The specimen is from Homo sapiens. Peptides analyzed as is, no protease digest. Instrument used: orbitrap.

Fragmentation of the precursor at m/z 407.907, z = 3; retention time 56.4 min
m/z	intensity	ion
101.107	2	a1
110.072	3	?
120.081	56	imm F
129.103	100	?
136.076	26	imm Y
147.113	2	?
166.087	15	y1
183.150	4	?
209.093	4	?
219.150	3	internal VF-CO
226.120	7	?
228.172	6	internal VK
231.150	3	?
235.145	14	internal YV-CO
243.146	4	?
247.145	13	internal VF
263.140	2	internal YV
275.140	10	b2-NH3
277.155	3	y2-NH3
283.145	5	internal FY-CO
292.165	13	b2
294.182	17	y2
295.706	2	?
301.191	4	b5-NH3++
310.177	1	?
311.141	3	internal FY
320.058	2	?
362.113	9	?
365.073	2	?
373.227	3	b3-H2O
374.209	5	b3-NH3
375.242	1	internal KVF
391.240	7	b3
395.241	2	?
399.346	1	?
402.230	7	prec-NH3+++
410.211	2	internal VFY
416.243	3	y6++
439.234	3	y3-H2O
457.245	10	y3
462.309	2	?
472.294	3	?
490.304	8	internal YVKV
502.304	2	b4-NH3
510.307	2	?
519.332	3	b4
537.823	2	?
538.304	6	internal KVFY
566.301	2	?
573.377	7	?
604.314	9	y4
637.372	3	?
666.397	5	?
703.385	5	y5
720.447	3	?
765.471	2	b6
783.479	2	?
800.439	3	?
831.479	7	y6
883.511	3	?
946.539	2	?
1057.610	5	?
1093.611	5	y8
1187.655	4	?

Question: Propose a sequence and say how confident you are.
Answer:
  KYVKVFYKF (confident)